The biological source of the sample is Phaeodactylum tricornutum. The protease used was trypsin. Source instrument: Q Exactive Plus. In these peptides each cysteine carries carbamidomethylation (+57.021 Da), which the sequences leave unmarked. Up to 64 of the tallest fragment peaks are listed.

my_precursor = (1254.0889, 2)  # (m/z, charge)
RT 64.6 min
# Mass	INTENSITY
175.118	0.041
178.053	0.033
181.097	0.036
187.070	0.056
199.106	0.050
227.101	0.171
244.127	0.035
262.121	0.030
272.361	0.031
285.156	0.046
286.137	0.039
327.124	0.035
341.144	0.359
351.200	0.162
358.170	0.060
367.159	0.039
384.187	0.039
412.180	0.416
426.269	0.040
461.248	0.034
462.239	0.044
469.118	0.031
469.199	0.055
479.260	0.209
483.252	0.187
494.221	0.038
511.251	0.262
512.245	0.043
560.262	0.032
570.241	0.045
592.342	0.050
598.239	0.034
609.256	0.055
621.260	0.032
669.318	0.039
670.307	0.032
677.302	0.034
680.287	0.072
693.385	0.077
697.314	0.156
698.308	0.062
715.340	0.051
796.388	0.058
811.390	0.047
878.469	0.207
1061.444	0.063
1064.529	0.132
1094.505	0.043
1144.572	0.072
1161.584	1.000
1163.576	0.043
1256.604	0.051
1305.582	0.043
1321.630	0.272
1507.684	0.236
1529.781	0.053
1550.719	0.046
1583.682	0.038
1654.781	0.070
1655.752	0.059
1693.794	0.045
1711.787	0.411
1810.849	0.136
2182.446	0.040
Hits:
1. GEVPENAVGFWCPGEGQTIQGFK	very high
Monoisotopic mass: 2506.1587 Da; Precursor error: +1.8 ppm; Backbone bonds with an ion: 14 of 22; Species: Phaeodactylum tricornutum; Residues whose order the peaks leave open: G1-E2, P4-A7, G14-E15, G16-Q17, G21-K23
Peak annotations: 351.200 = y3, 479.260 = y4, 592.342 = y5, 693.385 = y6, 878.469 = y8, 1064.529 = y10, 1161.584 = y11, 1321.630 = y12, 1507.684 = y13, 1654.781 = y14, 1711.787 = y15, 1810.849 = y16, 187.070 = b2, 286.137 = b3, 697.314 = b7, 796.388 = b8, 461.248 = y4-H2O, 462.239 = y4-NH3, 1144.572 = y11-NH3, 1693.794 = y15-H2O, 494.221 = b5-H2O, 609.256 = b6-NH3, 680.287 = b7-NH3, 669.318 = a7, 199.106 = internal PE-CO, 227.101 = internal PE, 285.156 = internal NAV, 341.144 = internal PEN, 412.180 = internal PENA, 469.199 = internal PGEGQ, 511.251 = internal PENAV